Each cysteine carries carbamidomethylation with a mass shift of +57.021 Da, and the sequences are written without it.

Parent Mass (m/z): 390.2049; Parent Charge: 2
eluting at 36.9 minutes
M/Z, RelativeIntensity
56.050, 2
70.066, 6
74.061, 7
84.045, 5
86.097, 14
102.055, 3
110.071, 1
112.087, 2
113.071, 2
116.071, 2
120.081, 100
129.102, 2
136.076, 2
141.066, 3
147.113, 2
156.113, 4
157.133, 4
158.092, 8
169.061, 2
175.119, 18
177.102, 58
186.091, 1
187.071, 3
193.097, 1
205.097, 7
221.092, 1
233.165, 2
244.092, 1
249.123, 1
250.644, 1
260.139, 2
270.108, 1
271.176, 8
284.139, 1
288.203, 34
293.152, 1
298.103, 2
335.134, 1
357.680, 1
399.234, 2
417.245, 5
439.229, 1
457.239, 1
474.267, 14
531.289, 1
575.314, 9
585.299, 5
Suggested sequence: GFTGELR
Chance of being right: 99%
Next best: -
Molecular formula: C34H54N10O11
Theoretical neutral mass: 778.3974 Da
Error: -2.7 ppm
Bonds covered: 5 of 6
Protein match: Elongation factor 2 (EFT1, P32324)
Species: Saccharomyces cerevisiae
Termini: one end was not made by the enzyme
Residues the ladder does not order: G1-F2
Ion assignments: {"74.061": "imm T", "84.045": "imm E-H2O", "86.097": "imm L/I", "102.055": "imm E", "112.087": "imm R-NH3", "120.081": "imm F", "158.092": "y_1-NH3", "169.061": "int GE-H2O", "175.119": "y_1", "177.102": "a_2", "187.071": "int GE", "205.097": "b_2", "249.123": "int FT", "271.176": "y_2-NH3", "288.203": "y_2", "399.234": "y_3-H2O", "417.245": "y_3", "457.239": "y_4-NH3", "474.267": "y_4", "575.314": "y_5"}

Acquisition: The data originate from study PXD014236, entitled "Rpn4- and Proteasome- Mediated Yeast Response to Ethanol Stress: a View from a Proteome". Species of origin: Saccharomyces cerevisiae. Protease used: trypsin. Instrument for these spectra: Q Exactive HF.